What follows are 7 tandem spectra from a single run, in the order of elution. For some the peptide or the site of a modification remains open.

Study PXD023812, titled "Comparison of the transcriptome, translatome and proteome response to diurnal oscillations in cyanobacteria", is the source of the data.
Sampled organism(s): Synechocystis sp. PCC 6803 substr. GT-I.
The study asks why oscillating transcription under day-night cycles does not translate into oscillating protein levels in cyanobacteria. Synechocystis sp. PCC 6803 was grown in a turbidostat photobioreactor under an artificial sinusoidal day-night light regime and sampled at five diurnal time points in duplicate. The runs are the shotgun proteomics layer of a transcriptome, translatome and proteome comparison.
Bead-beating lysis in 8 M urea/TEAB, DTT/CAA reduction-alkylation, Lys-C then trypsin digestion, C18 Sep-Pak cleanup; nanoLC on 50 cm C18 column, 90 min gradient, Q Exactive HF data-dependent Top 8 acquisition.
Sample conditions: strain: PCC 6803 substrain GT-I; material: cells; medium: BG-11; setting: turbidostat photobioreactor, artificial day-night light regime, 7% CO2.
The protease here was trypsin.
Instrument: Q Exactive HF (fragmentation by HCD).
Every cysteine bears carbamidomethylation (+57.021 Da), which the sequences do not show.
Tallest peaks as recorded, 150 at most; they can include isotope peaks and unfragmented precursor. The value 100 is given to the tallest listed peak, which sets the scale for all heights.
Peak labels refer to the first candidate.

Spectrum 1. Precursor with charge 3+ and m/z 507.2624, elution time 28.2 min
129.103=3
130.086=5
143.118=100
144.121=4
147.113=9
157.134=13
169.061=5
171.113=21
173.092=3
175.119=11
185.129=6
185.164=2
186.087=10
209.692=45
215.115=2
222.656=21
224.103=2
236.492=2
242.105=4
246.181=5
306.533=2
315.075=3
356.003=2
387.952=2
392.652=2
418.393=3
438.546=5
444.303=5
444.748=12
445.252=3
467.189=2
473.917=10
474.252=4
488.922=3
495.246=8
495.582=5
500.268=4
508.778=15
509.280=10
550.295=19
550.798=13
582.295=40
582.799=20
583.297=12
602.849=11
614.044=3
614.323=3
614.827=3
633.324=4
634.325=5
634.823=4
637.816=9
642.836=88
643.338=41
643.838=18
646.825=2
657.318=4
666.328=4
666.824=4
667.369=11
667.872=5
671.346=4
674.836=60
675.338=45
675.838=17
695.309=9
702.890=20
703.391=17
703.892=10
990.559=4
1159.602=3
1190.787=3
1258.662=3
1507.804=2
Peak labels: 175.119 -> y1+; 444.303 -> y3+; 222.656 -> y3++; 444.748 -> y7++; 582.295 -> y9++; 674.836 -> y11++; 171.113 -> b2+; 671.346 -> y5-NH3+; 500.268 -> y8-NH3++; 550.295 -> y9-CH4SO++; 637.816 -> y10-NH3++; 642.836 -> y11-CH4SO++; 666.328 -> y11-NH3++; 143.118 -> a2+; 186.087 -> GQ internal; 144.121 -> a2+ isotope; 445.252 -> y7++ isotope; 550.798 -> y9-CH4SO++ isotope; 582.799 -> y9++ isotope; 583.297 -> y9++ 2nd isotope; 643.338 -> y11-CH4SO++ isotope; 643.838 -> y11-CH4SO++ 2nd isotope; 666.824 -> y11-NH3++ isotope; 675.338 -> y11++ isotope; 675.838 -> y11++ 2nd isotope
Peptide: GLGQM(+15.99)QSIEDLRR at M+1
Probability: 75%

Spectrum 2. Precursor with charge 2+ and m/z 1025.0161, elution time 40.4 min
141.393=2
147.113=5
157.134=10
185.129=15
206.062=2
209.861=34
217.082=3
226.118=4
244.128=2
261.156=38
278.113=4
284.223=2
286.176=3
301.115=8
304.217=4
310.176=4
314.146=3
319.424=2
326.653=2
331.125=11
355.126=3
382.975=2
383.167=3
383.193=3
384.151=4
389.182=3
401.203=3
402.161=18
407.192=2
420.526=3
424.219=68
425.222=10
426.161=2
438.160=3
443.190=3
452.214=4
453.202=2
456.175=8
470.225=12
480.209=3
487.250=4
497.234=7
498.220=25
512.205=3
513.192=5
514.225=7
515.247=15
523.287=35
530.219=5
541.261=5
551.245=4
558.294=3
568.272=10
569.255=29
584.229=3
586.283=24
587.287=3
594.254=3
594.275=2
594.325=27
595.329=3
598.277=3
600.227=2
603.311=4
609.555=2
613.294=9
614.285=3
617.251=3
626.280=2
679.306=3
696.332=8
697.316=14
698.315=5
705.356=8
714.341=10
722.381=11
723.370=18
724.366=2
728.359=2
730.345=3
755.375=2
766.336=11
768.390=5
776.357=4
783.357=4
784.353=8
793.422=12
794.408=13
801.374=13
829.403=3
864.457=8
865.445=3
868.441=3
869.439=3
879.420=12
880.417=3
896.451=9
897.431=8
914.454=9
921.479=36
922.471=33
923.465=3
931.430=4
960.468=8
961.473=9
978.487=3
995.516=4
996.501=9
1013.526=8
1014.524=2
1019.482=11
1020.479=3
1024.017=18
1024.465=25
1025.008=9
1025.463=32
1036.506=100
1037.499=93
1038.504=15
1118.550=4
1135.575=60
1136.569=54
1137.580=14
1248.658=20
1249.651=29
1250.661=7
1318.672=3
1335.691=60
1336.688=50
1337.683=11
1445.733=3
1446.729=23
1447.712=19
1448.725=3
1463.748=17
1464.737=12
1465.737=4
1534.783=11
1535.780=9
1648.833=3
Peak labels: 147.113 -> y1+; 261.156 -> y2+; 424.219 -> y3+; 523.287 -> y4+; 594.325 -> y5+; 722.381 -> y6+; 793.422 -> y7+; 864.457 -> y8+; 921.479 -> y9+; 1036.506 -> y10+; 1135.575 -> y11+; 1248.658 -> y12+; 1335.691 -> y13+; 1463.748 -> y14+; 1534.783 -> y15+; 1648.833 -> y16+; 185.129 -> b2+; 286.176 -> b3+; 401.203 -> b4+; 515.247 -> b5+; 586.283 -> b6+; 714.341 -> b7+; 801.374 -> b8+; 914.454 -> b9+; 1013.526 -> b10+; 244.128 -> y2-NH3+; 407.192 -> y3-NH3+; 705.356 -> y6-NH3+; 1019.482 -> y10-NH3+; 1118.550 -> y11-NH3+; 1318.672 -> y13-NH3+; 1445.733 -> y14-H2O+; 1446.729 -> y14-NH3+; 723.370 -> y14-H2O++; 383.193 -> b4-H2O+; 497.234 -> b5-H2O+; 498.220 -> b5-NH3+; 568.272 -> b6-H2O+; 569.255 -> b6-NH3+; 696.332 -> b7-H2O+; 697.316 -> b7-NH3+; 783.357 -> b8-H2O+; 784.353 -> b8-NH3+; 896.451 -> b9-H2O+; 897.431 -> b9-NH3+; 995.516 -> b10-H2O+; 996.501 -> b10-NH3+; 157.134 -> a2+; 487.250 -> a5+; 217.082 -> TD internal; 278.113 -> YN internal; 301.115 -> DNA internal; 314.146 -> NAQ internal; 331.125 -> TDN internal; 402.161 -> TDNA internal; 425.222 -> y3+ isotope; 587.287 -> b6+ isotope; 595.329 -> y5+ isotope; 698.315 -> b7-NH3+ isotope; 1014.524 -> b10+ isotope; 1020.479 -> y10-NH3+ isotope; 1136.569 -> y11+ isotope; 1137.580 -> y11+ 2nd isotope; 1249.651 -> y12+ isotope; 1250.661 -> y12+ 2nd isotope; 1336.688 -> y13+ isotope; 1337.683 -> y13+ 2nd isotope; 1535.780 -> y15+ isotope
Peptide: ALTDNAQSLVN(+0.98)GAAQAVYNK
Probability: 95%
Molecular formula: C87H141N25O32
Error: +0.1 ppm
Backbone bonds with an ion: 18 of 19

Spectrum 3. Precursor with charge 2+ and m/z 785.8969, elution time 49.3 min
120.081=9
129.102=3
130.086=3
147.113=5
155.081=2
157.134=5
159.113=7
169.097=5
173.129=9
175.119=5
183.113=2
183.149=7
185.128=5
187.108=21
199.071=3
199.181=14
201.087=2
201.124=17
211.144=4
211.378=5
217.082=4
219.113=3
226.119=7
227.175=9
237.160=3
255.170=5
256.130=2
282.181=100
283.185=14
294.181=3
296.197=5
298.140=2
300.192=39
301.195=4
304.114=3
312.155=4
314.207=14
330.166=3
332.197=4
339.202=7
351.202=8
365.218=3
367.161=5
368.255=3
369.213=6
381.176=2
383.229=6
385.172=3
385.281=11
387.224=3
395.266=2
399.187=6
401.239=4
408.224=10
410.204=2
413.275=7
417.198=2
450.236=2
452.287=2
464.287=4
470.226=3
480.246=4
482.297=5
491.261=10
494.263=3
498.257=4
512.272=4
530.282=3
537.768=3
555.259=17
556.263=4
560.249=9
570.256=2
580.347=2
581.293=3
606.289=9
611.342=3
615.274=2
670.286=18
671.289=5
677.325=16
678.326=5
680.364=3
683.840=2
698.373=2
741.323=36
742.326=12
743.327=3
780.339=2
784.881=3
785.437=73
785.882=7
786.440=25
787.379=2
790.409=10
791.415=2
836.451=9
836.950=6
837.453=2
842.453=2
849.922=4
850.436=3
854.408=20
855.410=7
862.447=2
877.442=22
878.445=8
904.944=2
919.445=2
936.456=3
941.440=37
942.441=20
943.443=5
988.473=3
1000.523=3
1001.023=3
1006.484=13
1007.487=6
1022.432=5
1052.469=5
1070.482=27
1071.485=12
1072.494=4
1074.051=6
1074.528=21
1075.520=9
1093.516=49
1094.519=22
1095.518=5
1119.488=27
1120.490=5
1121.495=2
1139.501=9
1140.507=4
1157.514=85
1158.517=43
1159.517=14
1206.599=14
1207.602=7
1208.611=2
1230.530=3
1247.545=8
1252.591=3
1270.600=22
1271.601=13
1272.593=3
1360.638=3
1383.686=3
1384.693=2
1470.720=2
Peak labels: 147.113 -> y1+; 294.181 -> y2+; 351.202 -> y3+; 408.224 -> y4+; 555.259 -> y5+; 670.286 -> y6+; 741.323 -> y7+; 854.408 -> y8+; 941.440 -> y9+; 1070.482 -> y10+; 1157.514 -> y11+; 1270.600 -> y12+; 1383.686 -> y13+; 1470.720 -> y14+; 187.108 -> b2+; 300.192 -> b3+; 413.275 -> b4+; 129.102 -> y1-H2O+; 130.086 -> y1-NH3+; 491.261 -> y5-CH4SO+; 606.289 -> y6-CH4SO+; 677.325 -> y7-CH4SO+; 790.409 -> y8-CH4SO+; 877.442 -> y9-CH4SO+; 1006.484 -> y10-CH4SO+; 1052.469 -> y10-H2O+; 1093.516 -> y11-CH4SO+; 1139.501 -> y11-H2O+; 570.256 -> y11-H2O++; 1206.599 -> y12-CH4SO+; 1252.591 -> y12-H2O+; 169.097 -> b2-H2O+; 282.181 -> b3-H2O+; 395.266 -> b4-H2O+; 482.297 -> b5-H2O+; 611.342 -> b6-H2O+; 698.373 -> b7-H2O+; 159.113 -> a2+; 385.281 -> a4+; 157.134 -> LA-CO internal; 173.129 -> SL-CO internal; 183.113 -> SL-H2O internal; 185.128 -> LA internal; 199.071 -> SE-H2O internal; 199.181 -> LL-CO internal; 201.124 -> SL internal; 217.082 -> SE internal; 227.175 -> LL internal; 296.197 -> SLL-H2O internal; 304.114 -> SES internal; 312.155 -> LSE-H2O internal; 314.207 -> SLL internal; 330.166 -> LSE internal; 401.239 -> SLLS internal; 417.198 -> LSES internal; 120.081 -> Imm-F; 283.185 -> b3-H2O+ isotope; 301.195 -> b3+ isotope; 556.263 -> y5+ isotope; 671.289 -> y6+ isotope; 678.326 -> y7-CH4SO+ isotope; 742.326 -> y7+ isotope; 743.327 -> y7+ 2nd isotope; 791.415 -> y8-CH4SO+ isotope; 855.410 -> y8+ isotope; 878.445 -> y9-CH4SO+ isotope; 942.441 -> y9+ isotope; 943.443 -> y9+ 2nd isotope; 1007.487 -> y10-CH4SO+ isotope; 1071.485 -> y10+ isotope; 1072.494 -> y10+ 2nd isotope; 1094.519 -> y11-CH4SO+ isotope; 1095.518 -> y11-CH4SO+ 2nd isotope; 1140.507 -> y11-H2O+ isotope; 1158.517 -> y11+ isotope; 1159.517 -> y11+ 2nd isotope; 1207.602 -> y12-CH4SO+ isotope; 1208.611 -> y12-CH4SO+ 2nd isotope; 1271.601 -> y12+ isotope; 1384.693 -> y13+ isotope
Peptide: VSLLSESLADM(+15.99)GGFK at M+1
Probability: 99%
Molecular formula: C68H112N16O24S
Backbone bonds with an ion: 14 of 14

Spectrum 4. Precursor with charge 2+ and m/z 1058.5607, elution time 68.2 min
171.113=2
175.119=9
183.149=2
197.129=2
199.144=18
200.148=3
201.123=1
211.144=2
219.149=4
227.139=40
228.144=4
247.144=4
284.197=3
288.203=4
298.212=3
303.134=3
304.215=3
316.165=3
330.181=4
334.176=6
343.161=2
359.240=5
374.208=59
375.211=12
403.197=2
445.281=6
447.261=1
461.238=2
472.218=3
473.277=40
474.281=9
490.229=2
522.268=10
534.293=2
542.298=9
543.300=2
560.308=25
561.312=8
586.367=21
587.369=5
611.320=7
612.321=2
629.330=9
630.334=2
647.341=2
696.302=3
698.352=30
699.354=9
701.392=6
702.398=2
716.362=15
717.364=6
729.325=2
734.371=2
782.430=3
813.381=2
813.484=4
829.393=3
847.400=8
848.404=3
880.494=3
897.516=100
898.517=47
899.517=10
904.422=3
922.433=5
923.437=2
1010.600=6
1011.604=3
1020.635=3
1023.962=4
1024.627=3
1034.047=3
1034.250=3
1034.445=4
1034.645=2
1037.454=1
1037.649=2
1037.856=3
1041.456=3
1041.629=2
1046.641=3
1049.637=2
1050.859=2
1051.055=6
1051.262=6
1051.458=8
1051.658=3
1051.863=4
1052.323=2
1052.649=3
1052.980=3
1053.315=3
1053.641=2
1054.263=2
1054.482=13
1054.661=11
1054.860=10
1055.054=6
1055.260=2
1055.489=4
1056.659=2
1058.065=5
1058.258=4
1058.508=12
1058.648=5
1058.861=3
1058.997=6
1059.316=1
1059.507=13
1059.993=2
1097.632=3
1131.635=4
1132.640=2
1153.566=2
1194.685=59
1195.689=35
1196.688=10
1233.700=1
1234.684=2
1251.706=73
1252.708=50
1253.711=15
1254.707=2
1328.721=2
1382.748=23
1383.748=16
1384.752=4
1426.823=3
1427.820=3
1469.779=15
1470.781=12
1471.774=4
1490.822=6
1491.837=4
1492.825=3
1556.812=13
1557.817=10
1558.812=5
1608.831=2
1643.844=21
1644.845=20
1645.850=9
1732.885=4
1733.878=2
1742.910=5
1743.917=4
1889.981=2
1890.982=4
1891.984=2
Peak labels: 175.119 -> y1+; 288.203 -> y2+; 359.240 -> y3+; 586.367 -> y5+; 701.392 -> y6+; 897.516 -> y8+; 1010.600 -> y9+; 1097.632 -> y10+; 1194.685 -> y11+; 1251.706 -> y12+; 1382.748 -> y13+; 1469.779 -> y14+; 1556.812 -> y15+; 1742.910 -> y17+; 1889.981 -> y18+; 227.139 -> b2+; 374.208 -> b3+; 473.277 -> b4+; 560.308 -> b5+; 647.341 -> b6+; 734.371 -> b7+; 922.433 -> b9+; 1643.844 -> b16+; 880.494 -> y8-NH3+; 1233.700 -> y12-H2O+; 1234.684 -> y12-NH3+; 542.298 -> b5-H2O+; 629.330 -> b6-H2O+; 716.362 -> b7-H2O+; 847.400 -> b8-H2O+; 904.422 -> b9-H2O+; 199.144 -> a2+; 445.281 -> a4+; 183.149 -> IP-CO internal; 197.129 -> PV internal; 201.123 -> SI internal; 211.144 -> IP internal; 219.149 -> VF-CO internal; 247.144 -> VF internal; 316.165 -> FVS-H2O internal; 334.176 -> FVS internal; 343.161 -> DIN internal; 200.148 -> a2+ isotope; 228.144 -> b2+ isotope; 375.211 -> b3+ isotope; 474.281 -> b4+ isotope; 543.300 -> b5-H2O+ isotope; 561.312 -> b5+ isotope; 587.369 -> y5+ isotope; 630.334 -> b6-H2O+ isotope; 702.398 -> y6+ isotope; 717.364 -> b7-H2O+ isotope; 848.404 -> b8-H2O+ isotope; 898.517 -> y8+ isotope; 899.517 -> y8+ 2nd isotope; 923.437 -> b9+ isotope; 1011.604 -> y9+ isotope; 1195.689 -> y11+ isotope; 1196.688 -> y11+ 2nd isotope; 1252.708 -> y12+ isotope; 1253.711 -> y12+ 2nd isotope; 1254.707 -> y12+ 3rd isotope; 1383.748 -> y13+ isotope; 1384.752 -> y13+ 2nd isotope; 1470.781 -> y14+ isotope; 1471.774 -> y14+ 2nd isotope; 1557.817 -> y15+ isotope; 1558.812 -> y15+ 2nd isotope; 1644.845 -> b16+ isotope; 1645.850 -> b16+ 2nd isotope; 1743.917 -> y17+ isotope; 1890.982 -> y18+ isotope; 1891.984 -> y18+ 2nd isotope
Peptide: (+26.02)-TVFVSSSMGPSIPVDINALR
Probability: 85%
Error: +1.6 ppm
Backbone bonds with an ion: 17 of 19

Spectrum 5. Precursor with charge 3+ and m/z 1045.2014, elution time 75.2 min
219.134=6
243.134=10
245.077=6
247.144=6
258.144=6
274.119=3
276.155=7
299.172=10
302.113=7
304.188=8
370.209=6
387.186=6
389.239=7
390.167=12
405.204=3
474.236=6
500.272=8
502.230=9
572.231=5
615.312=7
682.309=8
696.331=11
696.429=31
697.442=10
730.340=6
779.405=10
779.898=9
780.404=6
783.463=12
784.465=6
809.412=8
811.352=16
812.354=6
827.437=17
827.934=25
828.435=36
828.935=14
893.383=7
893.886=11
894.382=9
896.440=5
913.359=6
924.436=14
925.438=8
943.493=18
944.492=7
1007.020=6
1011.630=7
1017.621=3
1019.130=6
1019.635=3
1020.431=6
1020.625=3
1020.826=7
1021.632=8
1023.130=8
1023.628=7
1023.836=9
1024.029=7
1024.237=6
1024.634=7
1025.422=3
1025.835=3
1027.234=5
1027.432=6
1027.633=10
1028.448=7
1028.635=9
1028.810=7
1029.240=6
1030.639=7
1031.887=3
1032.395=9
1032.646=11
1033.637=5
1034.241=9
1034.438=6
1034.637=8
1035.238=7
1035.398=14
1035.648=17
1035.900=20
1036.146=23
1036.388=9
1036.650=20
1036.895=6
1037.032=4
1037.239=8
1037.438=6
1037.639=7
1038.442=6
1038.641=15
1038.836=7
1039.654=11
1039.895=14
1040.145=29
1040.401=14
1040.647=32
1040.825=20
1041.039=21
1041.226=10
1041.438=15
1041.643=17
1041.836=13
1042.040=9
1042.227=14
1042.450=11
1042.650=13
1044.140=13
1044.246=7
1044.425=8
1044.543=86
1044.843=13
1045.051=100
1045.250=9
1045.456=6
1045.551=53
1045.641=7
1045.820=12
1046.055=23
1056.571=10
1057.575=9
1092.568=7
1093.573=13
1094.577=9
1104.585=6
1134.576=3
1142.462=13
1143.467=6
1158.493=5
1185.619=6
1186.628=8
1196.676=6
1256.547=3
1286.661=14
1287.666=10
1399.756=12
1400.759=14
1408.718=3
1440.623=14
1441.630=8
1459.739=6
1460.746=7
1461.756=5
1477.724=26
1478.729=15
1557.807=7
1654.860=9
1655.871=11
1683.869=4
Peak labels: 276.155 -> y2+; 389.239 -> y3+; 696.429 -> y6+; 783.463 -> y7+; 943.493 -> y8+; 1056.571 -> y9+; 1185.619 -> y10+; 1286.661 -> y11+; 1399.756 -> y12+; 1104.585 -> y20++; 243.134 -> b2+; 682.309 -> b5+; 811.352 -> b6+; 924.436 -> b7+; 258.144 -> y2-H2O+; 896.440 -> a7+; 784.465 -> y7+ isotope; 812.354 -> b6+ isotope; 925.438 -> b7+ isotope; 944.492 -> y8+ isotope; 1057.575 -> y9+ isotope; 1186.628 -> y10+ isotope; 1287.666 -> y11+ isotope; 1400.759 -> y12+ isotope
Peptide: LEFEYEIPAVDANQILTELCSPPLIEK at M+2
Probability: 99%
Molecular formula: C142H223N31O46S
Backbone bonds with an ion: 13 of 26

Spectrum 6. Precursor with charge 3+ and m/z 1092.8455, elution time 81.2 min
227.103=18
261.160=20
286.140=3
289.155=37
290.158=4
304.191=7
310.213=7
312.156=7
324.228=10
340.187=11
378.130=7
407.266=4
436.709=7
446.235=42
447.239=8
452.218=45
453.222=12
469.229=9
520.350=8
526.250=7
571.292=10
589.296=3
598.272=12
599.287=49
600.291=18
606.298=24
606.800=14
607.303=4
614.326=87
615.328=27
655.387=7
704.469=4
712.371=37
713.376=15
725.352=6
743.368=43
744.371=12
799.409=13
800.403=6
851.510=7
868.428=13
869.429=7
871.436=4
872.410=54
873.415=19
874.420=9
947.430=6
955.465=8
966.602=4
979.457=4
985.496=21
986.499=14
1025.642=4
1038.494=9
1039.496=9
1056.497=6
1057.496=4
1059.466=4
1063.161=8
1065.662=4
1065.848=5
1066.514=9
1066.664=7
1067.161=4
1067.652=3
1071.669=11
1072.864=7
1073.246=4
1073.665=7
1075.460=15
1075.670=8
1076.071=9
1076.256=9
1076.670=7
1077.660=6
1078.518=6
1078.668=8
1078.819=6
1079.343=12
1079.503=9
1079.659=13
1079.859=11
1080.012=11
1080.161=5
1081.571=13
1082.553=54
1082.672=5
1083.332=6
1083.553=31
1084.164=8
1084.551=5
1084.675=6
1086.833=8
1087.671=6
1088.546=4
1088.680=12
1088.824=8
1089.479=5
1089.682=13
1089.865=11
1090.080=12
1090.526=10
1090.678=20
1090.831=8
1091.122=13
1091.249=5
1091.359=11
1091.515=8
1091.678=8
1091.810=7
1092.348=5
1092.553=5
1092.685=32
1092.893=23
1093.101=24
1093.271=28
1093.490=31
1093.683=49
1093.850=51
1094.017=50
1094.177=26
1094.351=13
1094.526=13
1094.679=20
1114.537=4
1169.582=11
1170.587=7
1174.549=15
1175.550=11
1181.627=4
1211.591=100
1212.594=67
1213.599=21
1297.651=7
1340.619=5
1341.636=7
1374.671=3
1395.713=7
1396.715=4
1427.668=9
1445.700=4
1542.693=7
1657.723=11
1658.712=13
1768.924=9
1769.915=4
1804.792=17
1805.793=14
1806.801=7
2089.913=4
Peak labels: 446.235 -> y4+; 614.326 -> y6+; 743.368 -> y7+; 872.410 -> y8+; 436.709 -> y8++; 985.496 -> y9+; 1114.537 -> y10+; 1211.591 -> y11+; 606.298 -> y11++; 1427.668 -> y13+; 1542.693 -> y14+; 1657.723 -> y15+; 1804.792 -> y16+; 2089.913 -> y19+; 289.155 -> b2+; 452.218 -> b3+; 599.287 -> b4+; 712.371 -> b5+; 799.409 -> b6+; 725.352 -> y7-H2O+; 868.428 -> b7-H2O+; 955.465 -> b8-H2O+; 1056.497 -> b9-H2O+; 1169.582 -> b10-H2O+; 1341.636 -> b12-H2O+; 261.160 -> a2+; 571.292 -> a4+; 1086.833 -> prec-H2O+++; 227.103 -> EP internal; 286.140 -> LGD internal; 340.187 -> PEL internal; 378.130 -> FDD internal; 469.229 -> EPEL internal; 598.272 -> PELEE internal; 290.158 -> b2+ isotope; 447.239 -> y4+ isotope; 453.222 -> b3+ isotope; 600.291 -> b4+ isotope; 606.800 -> y11++ isotope; 607.303 -> y11++ 2nd isotope; 615.328 -> y6+ isotope; 713.376 -> b5+ isotope; 744.371 -> y7+ isotope; 869.429 -> b7-H2O+ isotope; 873.415 -> y8+ isotope; 874.420 -> y8+ 2nd isotope; 986.499 -> y9+ isotope; 1057.496 -> b9-H2O+ isotope; 1170.587 -> b10-H2O+ isotope; 1212.594 -> y11+ isotope; 1213.599 -> y11+ 2nd isotope; 1658.712 -> y15+ isotope; 1805.793 -> y16+ isotope; 1806.801 -> y16+ 2nd isotope
Peptide: (+26.02)-VYYFISSSTLGDIFDDSEPELEEPAPSSR
Probability: 90%
Error: +3.4 ppm
Backbone bonds with an ion: 17 of 28

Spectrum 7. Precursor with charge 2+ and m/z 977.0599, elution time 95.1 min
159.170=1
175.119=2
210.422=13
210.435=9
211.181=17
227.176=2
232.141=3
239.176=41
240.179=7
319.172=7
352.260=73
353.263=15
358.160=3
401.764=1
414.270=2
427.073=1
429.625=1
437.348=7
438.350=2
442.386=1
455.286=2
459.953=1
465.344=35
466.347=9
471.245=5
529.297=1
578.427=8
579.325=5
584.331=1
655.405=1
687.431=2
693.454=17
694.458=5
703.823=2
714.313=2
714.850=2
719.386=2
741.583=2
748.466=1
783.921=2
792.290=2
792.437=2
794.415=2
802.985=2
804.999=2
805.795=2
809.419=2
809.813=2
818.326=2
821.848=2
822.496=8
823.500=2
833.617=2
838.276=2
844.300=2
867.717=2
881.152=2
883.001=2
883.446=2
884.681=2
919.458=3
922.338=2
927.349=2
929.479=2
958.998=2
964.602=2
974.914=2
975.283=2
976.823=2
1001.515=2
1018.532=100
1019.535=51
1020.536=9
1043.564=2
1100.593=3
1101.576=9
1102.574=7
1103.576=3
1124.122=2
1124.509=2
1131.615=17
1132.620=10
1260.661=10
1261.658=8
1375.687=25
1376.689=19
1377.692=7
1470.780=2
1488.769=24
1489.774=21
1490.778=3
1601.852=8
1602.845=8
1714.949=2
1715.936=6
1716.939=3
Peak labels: 175.119 -> y1+; 232.141 -> y2+; 319.172 -> y3+; 579.325 -> y5+; 792.437 -> y7+; 1018.532 -> y9+; 1131.615 -> y10+; 1260.661 -> y11+; 1375.687 -> y12+; 1488.769 -> y13+; 1601.852 -> y14+; 1714.949 -> y15+; 239.176 -> b2+; 352.260 -> b3+; 465.344 -> b4+; 578.427 -> b5+; 693.454 -> b6+; 822.496 -> b7+; 1001.515 -> y9-NH3+; 211.181 -> a2+; 437.348 -> a4+; 227.176 -> LL internal; 358.160 -> LDE internal; 455.286 -> LILD internal; 471.245 -> ILDE internal; 240.179 -> b2+ isotope; 353.263 -> b3+ isotope; 438.350 -> a4+ isotope; 466.347 -> b4+ isotope; 694.458 -> b6+ isotope; 823.500 -> b7+ isotope; 1019.535 -> y9+ isotope; 1020.536 -> y9+ 2nd isotope; 1132.620 -> y10+ isotope; 1261.658 -> y11+ isotope; 1376.689 -> y12+ isotope; 1377.692 -> y12+ 2nd isotope; 1489.774 -> y13+ isotope; 1490.778 -> y13+ 2nd isotope; 1602.845 -> y14+ isotope
Peptide: (+26.02)-VLLILDEIPENVFLSGR
Probability: 90%
Error: +3.6 ppm
Backbone bonds with an ion: 12 of 16